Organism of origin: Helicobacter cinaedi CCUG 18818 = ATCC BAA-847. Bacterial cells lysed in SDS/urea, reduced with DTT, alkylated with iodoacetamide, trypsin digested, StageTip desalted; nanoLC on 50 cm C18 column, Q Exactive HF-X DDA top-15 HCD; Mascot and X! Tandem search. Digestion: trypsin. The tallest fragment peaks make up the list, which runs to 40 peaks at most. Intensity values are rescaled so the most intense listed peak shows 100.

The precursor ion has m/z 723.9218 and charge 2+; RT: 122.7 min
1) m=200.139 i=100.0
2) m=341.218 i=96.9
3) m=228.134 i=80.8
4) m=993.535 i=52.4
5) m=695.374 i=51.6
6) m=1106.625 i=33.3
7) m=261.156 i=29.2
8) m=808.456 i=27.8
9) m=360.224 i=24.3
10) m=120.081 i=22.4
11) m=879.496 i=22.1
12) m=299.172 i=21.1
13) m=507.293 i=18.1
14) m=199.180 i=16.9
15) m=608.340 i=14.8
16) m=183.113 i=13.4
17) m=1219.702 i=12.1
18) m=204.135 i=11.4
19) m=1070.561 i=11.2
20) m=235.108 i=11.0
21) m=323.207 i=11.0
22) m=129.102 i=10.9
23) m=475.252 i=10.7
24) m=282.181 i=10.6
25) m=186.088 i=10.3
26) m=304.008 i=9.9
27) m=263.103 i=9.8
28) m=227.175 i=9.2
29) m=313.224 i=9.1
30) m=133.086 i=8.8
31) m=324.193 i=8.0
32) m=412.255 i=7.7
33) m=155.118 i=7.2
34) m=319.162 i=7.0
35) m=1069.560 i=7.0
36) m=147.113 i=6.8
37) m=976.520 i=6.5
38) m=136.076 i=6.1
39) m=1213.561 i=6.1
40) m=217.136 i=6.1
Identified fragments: y1 +K at 147.113 | y2 +G at 204.135 | y3 +G at 261.156 | y4 +V at 360.224 | y5 +F at 507.293 | y6 +T at 608.340 | y7 +S at 695.374 | y8 +I at 808.456 | y9 +A at 879.496 | y10 +N at 993.535 | y11 +I at 1106.625 | y12 +L at 1219.702 | b2 +NL at 228.134 | b3 +L at 341.218 | y1-H2O at 129.102 | b3-H2O at 323.207 | b3-NH3 at 324.193 | a2 at 200.139 | a3 at 313.224 | internal-NA at 186.088 | internal-LL-CO at 199.180 | internal-LL at 227.175 | internal-INA at 299.172 | internal-LINA at 412.255 | imm. F at 120.081
Suggested sequence: NLLINAISTFVGGK [firm]
Mods: none
Molecular formula: C66H111N17O19
Theoretical neutral mass: 1445.8242 Da
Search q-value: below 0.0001
Precursor neutral mass: 1445.829 Da